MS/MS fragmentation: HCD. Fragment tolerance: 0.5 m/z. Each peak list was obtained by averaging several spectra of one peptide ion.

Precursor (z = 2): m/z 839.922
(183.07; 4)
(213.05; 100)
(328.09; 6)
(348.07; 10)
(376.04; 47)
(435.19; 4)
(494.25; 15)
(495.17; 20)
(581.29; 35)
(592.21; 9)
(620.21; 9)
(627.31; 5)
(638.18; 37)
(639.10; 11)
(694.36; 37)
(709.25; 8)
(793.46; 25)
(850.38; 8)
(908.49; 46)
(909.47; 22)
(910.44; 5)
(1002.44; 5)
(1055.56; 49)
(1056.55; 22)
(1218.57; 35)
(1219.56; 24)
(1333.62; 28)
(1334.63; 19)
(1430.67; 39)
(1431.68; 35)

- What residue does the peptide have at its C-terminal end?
  K = lysine.

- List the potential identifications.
  TFPDYFDVLSTFVK
Conf.: 0.99
Next best: none

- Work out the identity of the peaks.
  328.09 b3-H2O | 494.25 y4 | 581.29 y5 | 694.36 y6 | 793.46 y7 | 908.49 y8 | 909.47 y8 iso1 | 1055.56 y9 | 1056.55 y9 iso1 | 1218.57 y10 | 1219.56 y10 iso1 | 1333.62 y11 | 1334.63 y11 iso1 | 1430.67 y12 | 1431.68 y12 iso1